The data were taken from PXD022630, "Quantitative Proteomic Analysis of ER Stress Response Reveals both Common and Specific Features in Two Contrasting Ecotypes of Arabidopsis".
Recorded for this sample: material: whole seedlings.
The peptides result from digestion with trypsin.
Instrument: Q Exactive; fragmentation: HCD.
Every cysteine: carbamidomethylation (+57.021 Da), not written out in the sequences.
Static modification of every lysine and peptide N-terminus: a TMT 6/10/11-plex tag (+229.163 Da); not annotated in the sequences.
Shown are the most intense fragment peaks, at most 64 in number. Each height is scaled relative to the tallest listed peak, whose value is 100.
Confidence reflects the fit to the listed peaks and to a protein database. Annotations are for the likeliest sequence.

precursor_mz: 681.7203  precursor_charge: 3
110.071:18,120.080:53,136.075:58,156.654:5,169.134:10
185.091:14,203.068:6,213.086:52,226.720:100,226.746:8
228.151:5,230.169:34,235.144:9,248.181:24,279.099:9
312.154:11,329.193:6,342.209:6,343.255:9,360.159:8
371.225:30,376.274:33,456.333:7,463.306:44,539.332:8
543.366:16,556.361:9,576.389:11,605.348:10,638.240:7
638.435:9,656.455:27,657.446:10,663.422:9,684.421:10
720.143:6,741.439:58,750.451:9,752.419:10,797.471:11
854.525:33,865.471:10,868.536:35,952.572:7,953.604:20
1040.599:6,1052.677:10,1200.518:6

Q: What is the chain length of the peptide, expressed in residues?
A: 14 amino acid residues.

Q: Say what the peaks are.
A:
136.08,immonium Y
120.08,immonium F
463.31,y2
868.54,b6
230.17,intact tag
376.27,y1
656.46,b4
543.37,b3
576.39,y3
865.47,y6
638.44,b4-H2O
343.26,b1
750.45,y5
663.42,y4
360.16,PDF internal
638.24,PDFYD internal
456.33,b2

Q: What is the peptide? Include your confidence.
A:
  LLSLPDFYDSSISK: 90%

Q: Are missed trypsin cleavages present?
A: Missed sites: 0.

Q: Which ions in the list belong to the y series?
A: y1, y2, y3, y4, y5 and y6.

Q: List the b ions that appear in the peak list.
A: b1, b2, b3, b4 and b6.

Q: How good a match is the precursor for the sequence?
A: We calculate m/z 681.7187, so the error is +2.4 ppm.